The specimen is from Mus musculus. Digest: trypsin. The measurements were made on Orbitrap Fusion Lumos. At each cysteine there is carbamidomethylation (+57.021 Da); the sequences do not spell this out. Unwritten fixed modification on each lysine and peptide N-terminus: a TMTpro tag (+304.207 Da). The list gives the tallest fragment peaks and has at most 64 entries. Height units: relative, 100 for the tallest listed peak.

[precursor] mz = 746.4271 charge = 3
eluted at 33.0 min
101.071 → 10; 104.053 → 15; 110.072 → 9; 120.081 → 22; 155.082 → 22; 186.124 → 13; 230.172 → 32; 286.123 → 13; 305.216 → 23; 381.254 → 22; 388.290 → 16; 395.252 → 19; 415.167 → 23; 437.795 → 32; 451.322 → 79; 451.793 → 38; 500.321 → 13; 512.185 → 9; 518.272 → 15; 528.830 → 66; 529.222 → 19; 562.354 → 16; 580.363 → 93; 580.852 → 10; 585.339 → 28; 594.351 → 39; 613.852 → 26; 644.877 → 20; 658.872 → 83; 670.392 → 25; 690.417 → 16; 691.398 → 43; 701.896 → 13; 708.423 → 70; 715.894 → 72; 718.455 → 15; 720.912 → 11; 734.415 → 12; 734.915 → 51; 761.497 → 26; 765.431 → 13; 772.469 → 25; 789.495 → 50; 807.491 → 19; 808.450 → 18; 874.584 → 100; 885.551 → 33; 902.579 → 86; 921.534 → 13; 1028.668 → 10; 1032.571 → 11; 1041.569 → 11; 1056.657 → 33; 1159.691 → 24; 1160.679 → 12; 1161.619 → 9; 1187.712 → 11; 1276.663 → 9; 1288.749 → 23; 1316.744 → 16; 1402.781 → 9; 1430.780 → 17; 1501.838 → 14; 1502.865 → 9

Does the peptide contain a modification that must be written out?
Modifications to report: none.

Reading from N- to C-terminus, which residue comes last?
K, that is, lysine.

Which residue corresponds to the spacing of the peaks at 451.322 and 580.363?
The difference is 129.041, which corresponds to glutamate (E), residue mass 129.043.

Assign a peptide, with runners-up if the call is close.
RVASALPGMENVQEK
Certainty: very high

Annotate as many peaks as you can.
m/z 451.322: y1
m/z 580.363: y2
m/z 708.423: y3
m/z 807.491: y4
m/z 921.534: y5
m/z 718.455: b4
m/z 789.495: b5
m/z 395.252: b5 2+
m/z 902.579: b6
m/z 451.793: b6 2+
m/z 500.321: b7 2+
m/z 1056.657: b8
m/z 528.830: b8 2+
m/z 594.351: b9 2+
m/z 1316.744: b10
m/z 658.872: b10 2+
m/z 1430.780: b11
m/z 715.894: b11 2+
m/z 765.431: b12 2+
m/z 562.354: y2-H2O
m/z 690.417: y3-H2O
m/z 691.398: y3-NH3
m/z 1032.571: y6-H2O
m/z 772.469: b5-NH3
m/z 885.551: b6-NH3
m/z 585.339: b9-H2O 2+
m/z 761.497: a5
m/z 874.584: a6
m/z 1288.749: a10
m/z 1402.781: a11
m/z 155.082: PG internal
m/z 286.123: PGM internal
m/z 415.167: PGME internal
m/z 101.071: immonium Q
m/z 104.053: immonium M
m/z 305.216: tag ion

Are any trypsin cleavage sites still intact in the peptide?
Count: 1. Location: after R1.

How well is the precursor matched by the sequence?
Calculated m/z 746.4238 implies an error of +4.5 ppm.

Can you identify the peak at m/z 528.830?
m/z 528.830 corresponds to b8 2+, i.e. the first 8 residues (RVASALPG), charge 2+.